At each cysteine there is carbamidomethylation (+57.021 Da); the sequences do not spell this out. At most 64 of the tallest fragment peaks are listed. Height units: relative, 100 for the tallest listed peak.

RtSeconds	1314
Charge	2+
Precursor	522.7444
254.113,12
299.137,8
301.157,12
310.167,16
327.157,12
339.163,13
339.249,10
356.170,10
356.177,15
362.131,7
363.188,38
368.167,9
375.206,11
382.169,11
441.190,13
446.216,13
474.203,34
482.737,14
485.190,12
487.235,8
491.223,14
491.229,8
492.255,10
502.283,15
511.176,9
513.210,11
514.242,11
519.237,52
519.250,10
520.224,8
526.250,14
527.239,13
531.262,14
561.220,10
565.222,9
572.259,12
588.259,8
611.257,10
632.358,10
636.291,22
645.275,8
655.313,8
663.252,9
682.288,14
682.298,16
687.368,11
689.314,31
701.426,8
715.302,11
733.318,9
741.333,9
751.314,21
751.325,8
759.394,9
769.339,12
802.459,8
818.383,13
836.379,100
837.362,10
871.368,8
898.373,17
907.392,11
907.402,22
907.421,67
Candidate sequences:
1) HAFYYSEK (secure, 99%)
Calculated mass: 1043.4712 Da | Protein match: Serine/threonine specific protein phosphatases domain-containing protein (NEF87_001228, A0ABY6HNQ9) | Measured neutral mass: 1043.474 Da | Order not shown by the fragments: none
Peak assignments: 356.170 = b3; 363.188 = y3; 474.203 = FYY internal; 519.237 = b4; 526.250 = y4; 682.298 = b5; 689.314 = y5; 741.333 = a6; 751.325 = b6-H2O; 769.339 = b6; 818.383 = y6-H2O; 836.379 = y6; 898.373 = b7; 907.421 = y7

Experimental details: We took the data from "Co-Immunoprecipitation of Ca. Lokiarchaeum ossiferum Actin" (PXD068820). The biological material was derived from Candidatus Lokiarchaeum ossiferum. Sample conditions: material: formaldehyde-crosslinked cell lysate; treatment: anti-Lokiactin antibody pull-down; extract: immunoprecipitation, on-bead digest. Cleaved with trypsin. Measured on timsTOF HT.